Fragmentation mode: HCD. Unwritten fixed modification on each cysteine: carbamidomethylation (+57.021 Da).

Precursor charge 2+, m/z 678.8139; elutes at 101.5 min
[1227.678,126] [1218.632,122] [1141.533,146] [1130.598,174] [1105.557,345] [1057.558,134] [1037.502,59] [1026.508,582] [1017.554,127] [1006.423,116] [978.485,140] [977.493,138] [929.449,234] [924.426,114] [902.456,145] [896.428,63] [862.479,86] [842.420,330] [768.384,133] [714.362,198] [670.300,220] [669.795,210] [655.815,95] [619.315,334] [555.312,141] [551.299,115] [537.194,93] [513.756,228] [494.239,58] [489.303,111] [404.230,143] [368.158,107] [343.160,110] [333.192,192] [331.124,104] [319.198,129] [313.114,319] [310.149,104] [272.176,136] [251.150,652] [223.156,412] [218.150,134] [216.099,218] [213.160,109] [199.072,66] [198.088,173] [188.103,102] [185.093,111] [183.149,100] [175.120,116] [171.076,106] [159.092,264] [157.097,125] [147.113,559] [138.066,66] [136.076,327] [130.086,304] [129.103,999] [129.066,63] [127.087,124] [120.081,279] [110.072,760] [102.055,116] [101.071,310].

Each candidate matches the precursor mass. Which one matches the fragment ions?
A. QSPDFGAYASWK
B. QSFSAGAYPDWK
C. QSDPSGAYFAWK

Answer: C
Compare the matched b and y ions: 5 for A, 4 for B and 12 for C.

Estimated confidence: 0.99
Matched peaks: 101.071 is a1; 120.081 is imm(F); 129.066 is int. GA; 129.103 is y1-H2O; 130.086 is y1-NH3; 136.076 is imm(Y); 147.113 is y1; 157.097 is int. PS-CO; 159.092 is imm(W); 185.093 is int. PS; 188.103 is a2; 198.088 is b2-H2O; 199.072 is b2-NH3; 216.099 is b2; 313.114 is b3-H2O; 331.124 is b3; 333.192 is y2; 404.230 is y3; 513.756 is y9^2+; 551.299 is y4; 670.300 is precursor-NH3^2+; 714.362 is y5; 842.420 is y7; 929.449 is y8; 1006.423 is b10-H2O; 1026.508 is y9; 1141.533 is y10